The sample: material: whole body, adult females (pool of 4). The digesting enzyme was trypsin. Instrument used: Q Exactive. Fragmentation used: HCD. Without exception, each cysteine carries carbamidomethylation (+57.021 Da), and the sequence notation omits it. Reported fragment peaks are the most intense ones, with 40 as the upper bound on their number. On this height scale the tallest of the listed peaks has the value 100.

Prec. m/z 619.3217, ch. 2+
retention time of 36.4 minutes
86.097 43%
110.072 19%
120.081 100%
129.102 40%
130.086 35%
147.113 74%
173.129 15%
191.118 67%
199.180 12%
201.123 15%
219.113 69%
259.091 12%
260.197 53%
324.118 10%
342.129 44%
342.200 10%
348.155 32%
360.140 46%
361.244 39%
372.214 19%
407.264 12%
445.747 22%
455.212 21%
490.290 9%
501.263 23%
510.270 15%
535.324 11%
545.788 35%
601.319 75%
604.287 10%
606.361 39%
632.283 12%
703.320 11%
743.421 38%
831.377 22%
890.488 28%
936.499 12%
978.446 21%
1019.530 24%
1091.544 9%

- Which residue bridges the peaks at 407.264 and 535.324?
  It works out to 128.060, which fits glutamine (Q) (residue mass 128.059).

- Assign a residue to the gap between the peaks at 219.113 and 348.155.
  Taking the difference yields 129.042, in agreement with glutamate (E), residue mass 129.043.

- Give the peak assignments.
  147.113: y1; 260.197: y2; 407.264: y3; 535.324: y4; 606.361: y5; 743.421: y6; 372.214: y6 2+; 890.488: y7; 445.747: y7 2+; 1019.530: y8; 510.270: y8 2+; 545.788: y9 2+; 219.113: b2; 348.155: b3; 632.283: b5; 703.320: b6; 831.377: b7; 978.446: b8; 129.102: y1-H2O; 130.086: y1-NH3; 501.263: y8-H2O 2+; 191.118: a2; 604.287: a5; 86.097: imm(L/I); 110.072: imm(H); 120.081: imm(F)

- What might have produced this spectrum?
  FAEFHAQFLK (99%)

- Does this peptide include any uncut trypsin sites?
  None were missed.

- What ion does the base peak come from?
  It is imm(F) at m/z 120.081: the immonium ion of phenylalanine.

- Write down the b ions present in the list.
  b2, b3, b5, b6, b7 and b8.